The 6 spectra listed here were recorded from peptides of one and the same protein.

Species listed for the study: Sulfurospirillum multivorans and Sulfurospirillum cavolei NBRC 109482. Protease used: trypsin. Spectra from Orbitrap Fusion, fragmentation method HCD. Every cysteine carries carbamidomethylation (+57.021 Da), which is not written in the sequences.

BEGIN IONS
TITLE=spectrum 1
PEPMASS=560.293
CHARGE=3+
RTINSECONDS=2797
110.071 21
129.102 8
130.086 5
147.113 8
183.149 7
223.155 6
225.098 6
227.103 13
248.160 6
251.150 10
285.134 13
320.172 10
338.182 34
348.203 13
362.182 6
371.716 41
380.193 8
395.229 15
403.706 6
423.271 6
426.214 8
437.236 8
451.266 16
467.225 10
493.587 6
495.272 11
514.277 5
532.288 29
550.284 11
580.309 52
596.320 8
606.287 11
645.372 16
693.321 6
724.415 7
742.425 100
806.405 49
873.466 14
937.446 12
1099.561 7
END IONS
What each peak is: 110.071 imm. H, 129.102 y1-H2O, 130.086 y1-NH3, 147.113 y1, 223.155 internal HI-CO, 225.098 internal SH, 227.103 internal EP, 248.160 y2, 251.150 internal HI, 285.134 internal HF, 320.172 b3-H2O, 338.182 b3, 348.203 internal PLH, 362.182 internal HIE-H2O, 371.716 y6++, 380.193 internal HIE, 395.229 y3, 403.706 b7++, 423.271 a4, 437.236 y7++, 451.266 b4, 467.225 internal SHIE, 493.587 y12+++, 495.272 internal PLHF, 514.277 y4-H2O, 532.288 y4, 550.284 y9++, 580.309 b5, 596.320 internal PLHFT, 606.287 y10-NH3++, 645.372 y5, 724.415 y6-H2O, 742.425 y6, 806.405 b7, 873.466 y7, 937.446 b8, 1099.561 y9
Hits:
1. LSHIEPEMPLHFTK | secure, 99%

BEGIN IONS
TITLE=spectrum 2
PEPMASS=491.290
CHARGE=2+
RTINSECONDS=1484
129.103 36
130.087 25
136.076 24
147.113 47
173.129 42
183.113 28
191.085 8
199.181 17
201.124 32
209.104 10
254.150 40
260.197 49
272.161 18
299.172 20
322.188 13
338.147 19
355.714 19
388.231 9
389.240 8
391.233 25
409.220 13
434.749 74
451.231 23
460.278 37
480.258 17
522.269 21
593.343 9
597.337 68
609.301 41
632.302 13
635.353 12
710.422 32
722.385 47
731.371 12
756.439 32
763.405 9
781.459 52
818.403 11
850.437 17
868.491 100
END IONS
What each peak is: 129.103 y1-H2O, 130.087 y1-NH3, 147.113 y1, 173.129 a2, 183.113 b2-H2O, 201.124 b2, 209.104 internal HA, 254.150 b3-H2O, 260.197 y2, 272.161 b3, 299.172 y5++, 322.188 internal ALH, 338.147 internal HAE, 355.714 y6++, 389.240 y3, 391.233 y7++, 409.220 internal SALH, 434.749 y8++, 451.231 internal LHAE, 460.278 y4, 593.343 b6, 597.337 y5, 710.422 y6, 722.385 b7, 781.459 y7, 868.491 y8
Hits:
1. ISALHAEIK | secure, 99%

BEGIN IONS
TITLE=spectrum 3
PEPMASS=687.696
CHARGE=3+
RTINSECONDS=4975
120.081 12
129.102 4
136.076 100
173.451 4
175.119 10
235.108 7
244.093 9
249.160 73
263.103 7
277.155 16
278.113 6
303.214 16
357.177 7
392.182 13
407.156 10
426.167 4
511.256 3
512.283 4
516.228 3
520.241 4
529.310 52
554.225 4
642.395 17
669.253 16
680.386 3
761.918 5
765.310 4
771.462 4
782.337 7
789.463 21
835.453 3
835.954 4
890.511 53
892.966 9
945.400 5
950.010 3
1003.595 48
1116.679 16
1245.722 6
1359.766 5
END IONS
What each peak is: 120.081 imm. F, 136.076 imm. Y, 175.119 y1, 235.108 internal DF-CO, 244.093 internal NE, 249.160 a2, 263.103 internal DF, 277.155 b2, 278.113 internal YN, 303.214 y2, 357.177 internal NEI, 392.182 b3, 407.156 internal YNE, 426.167 internal DFY, 512.283 y4-NH3, 520.241 internal YNEI, 529.310 y4, 554.225 internal FYNE, 642.395 y5, 680.386 y11++, 761.918 y12++, 789.463 y6, 835.453 y13++, 835.954 y13++ isotope, 890.511 y7, 892.966 y14++, 945.400 b7, 1003.595 y8, 1116.679 y9, 1245.722 y10, 1359.766 y11
Hits:
1. YLDFYNEIITFIPEKR | secure, 99%

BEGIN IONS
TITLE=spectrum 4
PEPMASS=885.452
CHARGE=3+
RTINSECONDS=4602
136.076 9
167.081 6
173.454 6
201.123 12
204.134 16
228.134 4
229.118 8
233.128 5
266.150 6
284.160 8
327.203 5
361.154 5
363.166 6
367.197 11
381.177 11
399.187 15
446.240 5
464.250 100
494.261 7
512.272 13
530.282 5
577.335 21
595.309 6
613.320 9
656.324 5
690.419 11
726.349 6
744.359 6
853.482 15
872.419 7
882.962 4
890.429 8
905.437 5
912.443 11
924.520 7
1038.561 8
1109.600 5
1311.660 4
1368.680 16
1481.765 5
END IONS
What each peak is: 136.076 imm. Y, 201.123 a2, 204.134 y2, 229.118 b2, 266.150 internal PSV-H2O, 284.160 internal PSV, 361.154 internal TMQ, 367.197 y3, 399.187 b4-H2O, 446.240 y4-H2O, 464.250 y4, 512.272 b5-H2O, 530.282 b5, 577.335 y5, 613.320 b6-H2O, 690.419 y6, 744.359 b7-H2O, 853.482 y7, 872.419 b8-H2O, 882.962 y17++, 890.429 b8, 924.520 y8, 1038.561 y9, 1109.600 y10, 1311.660 y12, 1368.680 y13, 1481.765 y14
Hits:
1. EVSTITMQPSVLGSDANAYLLPYGK | secure, 99%

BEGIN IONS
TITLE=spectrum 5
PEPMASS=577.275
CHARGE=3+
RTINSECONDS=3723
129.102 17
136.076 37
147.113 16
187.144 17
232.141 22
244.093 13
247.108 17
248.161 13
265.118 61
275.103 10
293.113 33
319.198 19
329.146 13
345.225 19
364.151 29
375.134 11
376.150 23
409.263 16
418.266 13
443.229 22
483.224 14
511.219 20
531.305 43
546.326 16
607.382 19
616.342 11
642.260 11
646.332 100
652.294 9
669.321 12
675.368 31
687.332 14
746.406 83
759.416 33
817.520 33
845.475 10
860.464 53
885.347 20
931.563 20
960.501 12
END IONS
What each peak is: 129.102 y1-H2O, 136.076 imm. Y, 147.113 y1, 244.093 internal QD, 248.161 y2, 265.118 a2, 275.103 b2-H2O, 293.113 b2, 319.198 y3, 329.146 internal AEQ, 364.151 b3, 375.134 internal MQD, 418.266 y4, 483.224 a4, 511.219 b4, 546.326 y5, 642.260 b5, 675.368 y6, 746.406 y7, 845.475 y8, 885.347 b7, 960.501 y9
Hits:
1. YEAFMQDVAEQVATK | secure, 99%

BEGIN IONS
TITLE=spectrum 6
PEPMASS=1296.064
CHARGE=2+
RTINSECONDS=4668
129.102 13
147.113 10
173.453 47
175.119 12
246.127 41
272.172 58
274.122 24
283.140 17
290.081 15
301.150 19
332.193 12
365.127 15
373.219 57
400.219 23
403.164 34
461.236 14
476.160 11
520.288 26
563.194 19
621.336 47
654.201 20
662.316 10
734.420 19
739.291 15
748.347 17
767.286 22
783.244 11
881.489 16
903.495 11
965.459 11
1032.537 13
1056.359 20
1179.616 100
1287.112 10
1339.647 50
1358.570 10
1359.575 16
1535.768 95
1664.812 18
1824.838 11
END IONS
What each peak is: 175.119 y1, 246.127 a2, 272.172 y2, 274.122 b2, 290.081 internal EC, 365.127 internal CGF, 373.219 y3, 403.164 b3, 520.288 y4, 563.194 b4, 621.336 y5, 734.420 y6, 739.291 a6, 767.286 b6, 881.489 y7, 1056.359 b8, 1179.616 y10, 1339.647 y11, 1535.768 y13, 1664.812 y14, 1824.838 y15
Hits:
1. CIECGFCEPVCPSNFLTFTPR | secure, 99%
Another precursor seems to contribute: ATQVFDKLETVSNFMMSAEENAK (2+, m/z 1295.61): 147.113 y1, 301.150 b3, 332.193 y3, 400.219 b4, 461.236 y4, 662.316 b6, 748.347 y7, 903.495 b8, 1032.537 b9, 1358.570 y12

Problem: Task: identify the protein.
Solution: D-lactate dehydrogenase (cytochrome) (SMUL_0787, A0AA86DYV9, Sulfurospirillum multivorans).

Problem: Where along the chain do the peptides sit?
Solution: YLDFYNEIITFIPEKR (7-22), EVSTITMQPSVLGSDANAYLLPYGK (104-128), ISALHAEIK (200-208), LSHIEPEMPLHFTK (357-370), YEAFMQDVAEQVATK (458-472), CIECGFCEPVCPSNFLTFTPR (546-566).

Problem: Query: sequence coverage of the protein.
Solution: Out of 941 residues, 100; that is 11%.